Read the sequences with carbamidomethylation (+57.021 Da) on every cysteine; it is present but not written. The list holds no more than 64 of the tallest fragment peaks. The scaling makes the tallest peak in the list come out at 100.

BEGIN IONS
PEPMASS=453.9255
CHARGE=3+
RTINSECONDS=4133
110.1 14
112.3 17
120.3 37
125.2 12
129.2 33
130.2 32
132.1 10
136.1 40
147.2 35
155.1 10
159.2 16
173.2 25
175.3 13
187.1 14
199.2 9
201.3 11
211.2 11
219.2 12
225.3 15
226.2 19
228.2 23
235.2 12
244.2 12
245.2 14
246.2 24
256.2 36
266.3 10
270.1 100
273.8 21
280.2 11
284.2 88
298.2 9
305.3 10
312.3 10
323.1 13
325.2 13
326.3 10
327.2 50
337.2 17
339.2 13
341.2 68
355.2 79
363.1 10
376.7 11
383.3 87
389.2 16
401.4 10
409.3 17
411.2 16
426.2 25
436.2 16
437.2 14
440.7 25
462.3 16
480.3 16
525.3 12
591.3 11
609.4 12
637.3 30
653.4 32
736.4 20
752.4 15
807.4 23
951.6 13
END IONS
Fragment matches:
mz,ion
147.2,y1
246.2,y2
480.3,y4
270.1,b4^2
653.4,b5
327.2,b5^2
752.4,b6
129.2,y1-H2O
228.2,y2-H2O
462.3,y4-H2O
591.3,y5-NH3
235.2,b2-H2O
225.3,a2
409.3,y3 or b3
951.6,b8 or y8
136.1,Y immonium
Candidates, best first: {"(+26.02)-ILREDVQAYVK": 0.65, "another sequence or form": 0.35}
Observed mass: 1358.755 Da

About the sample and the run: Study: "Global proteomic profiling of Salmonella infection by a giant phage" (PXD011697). Sample details: organism: Salmonella enterica serovar Typhimurium; material: cells; medium: M9CA medium with glucose. The proteins were cleaved with trypsin. Mass spectrometer: Orbitrap Fusion Lumos. Fragment masses are of low resolution, good to about 0.5 m/z.